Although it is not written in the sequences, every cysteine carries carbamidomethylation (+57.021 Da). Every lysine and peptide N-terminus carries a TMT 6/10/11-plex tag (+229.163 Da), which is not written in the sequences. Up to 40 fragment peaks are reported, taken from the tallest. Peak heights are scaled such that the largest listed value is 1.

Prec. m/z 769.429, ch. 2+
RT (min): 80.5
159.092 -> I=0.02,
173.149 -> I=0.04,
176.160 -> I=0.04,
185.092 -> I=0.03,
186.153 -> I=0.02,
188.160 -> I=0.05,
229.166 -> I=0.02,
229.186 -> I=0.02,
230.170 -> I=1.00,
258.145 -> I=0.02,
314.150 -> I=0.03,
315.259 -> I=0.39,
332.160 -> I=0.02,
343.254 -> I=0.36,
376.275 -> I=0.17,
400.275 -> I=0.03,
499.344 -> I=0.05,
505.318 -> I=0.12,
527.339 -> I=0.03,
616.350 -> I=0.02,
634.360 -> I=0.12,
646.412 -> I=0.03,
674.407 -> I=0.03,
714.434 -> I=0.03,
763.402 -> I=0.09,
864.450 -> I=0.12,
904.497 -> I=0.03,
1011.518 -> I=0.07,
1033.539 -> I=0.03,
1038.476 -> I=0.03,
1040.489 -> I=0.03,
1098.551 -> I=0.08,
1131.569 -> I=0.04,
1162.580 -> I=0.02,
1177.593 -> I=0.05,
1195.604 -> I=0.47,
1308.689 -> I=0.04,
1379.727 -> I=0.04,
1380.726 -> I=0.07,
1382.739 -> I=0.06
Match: LPSFTEEEK
Confidence: 99%
Modified residues: only the fixed ones; Chemical formula: C64[13C]8H114N12[15N]2O22; Calculated monoisotopic mass: 1536.8441 Da; Backbone bonds with an ion: 8 of 8; From protein: Lactase/phlorizin hydrolase (Lct, F8VPT3); Residues: 1189-1197; Species: Mus musculus; Order taken from the database: none
Explained peaks: 185.09 internal-PS; 230.17 whole tag; 314.15 internal-PSF-H2O; 315.26 a1+; 332.16 internal-PSF; 343.25 b1+; 376.28 y1+; 499.34 a3+; 505.32 y2+; 527.34 b3+; 616.35 y3-H2O+; 634.36 y3+; 646.41 a4+; 674.41 b4+; 763.40 y4+; 864.45 y5+; 904.50 b6+; 1011.52 y6+; 1033.54 b7+; 1098.55 y7+; 1162.58 b8+; 1177.59 y8-H2O+; 1195.60 y8+

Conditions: Source organism: Mus musculus. Gnotobiotic mice were colonized with a bacterial consortium, a fungal consortium, both, or kept germ-free to study how gut fungi change the host proteome. Jejunal tissue was analysed with TMT 6-plex labelling, with several samples mixed in each run. Recorded for this sample: material: jejunal tissue. The proteins underwent trypsin digestion. The measurements used Orbitrap Fusion Lumos as the mass spectrometer and HCD for fragmentation.